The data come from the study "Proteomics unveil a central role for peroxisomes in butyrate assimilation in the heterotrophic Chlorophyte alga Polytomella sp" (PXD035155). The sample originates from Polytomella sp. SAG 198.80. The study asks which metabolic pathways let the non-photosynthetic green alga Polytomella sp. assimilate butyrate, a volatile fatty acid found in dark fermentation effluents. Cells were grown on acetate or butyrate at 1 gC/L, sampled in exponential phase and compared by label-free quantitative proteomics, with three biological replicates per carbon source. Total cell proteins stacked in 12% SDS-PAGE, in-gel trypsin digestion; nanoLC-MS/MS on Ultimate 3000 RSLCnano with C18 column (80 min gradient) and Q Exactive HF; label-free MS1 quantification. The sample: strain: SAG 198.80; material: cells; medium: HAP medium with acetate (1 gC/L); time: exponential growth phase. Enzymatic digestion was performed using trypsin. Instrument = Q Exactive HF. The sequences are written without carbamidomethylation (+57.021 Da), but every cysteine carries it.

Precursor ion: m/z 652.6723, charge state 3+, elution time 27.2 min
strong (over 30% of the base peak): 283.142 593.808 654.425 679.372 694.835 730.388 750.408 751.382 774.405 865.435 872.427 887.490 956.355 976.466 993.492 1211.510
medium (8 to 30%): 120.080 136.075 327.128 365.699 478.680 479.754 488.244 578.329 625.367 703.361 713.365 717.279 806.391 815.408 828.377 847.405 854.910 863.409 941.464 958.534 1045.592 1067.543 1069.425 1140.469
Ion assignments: y7+ 730.388, y7++ 365.699, y9++ +LD 479.754, y11++ +LD 593.808, y13++ +SD 694.835, y14++ +L 751.382, y15++ +Q 815.408, y16++ +N 872.427, y7-NH3+ 713.365, y9-NH3+ 941.464
Ranked matches:
- VINQLSDLDLDSPGASRR	0.90
Modified residues: none; Chemical formula: C81H138N26O30; Error: -6.2 ppm; Share of listed intensity explained: 30%; Measured neutral mass: 1954.995 Da; Order taken from the database: V1-I2, S6-D7, L8-D9, L10-D11, S12-R18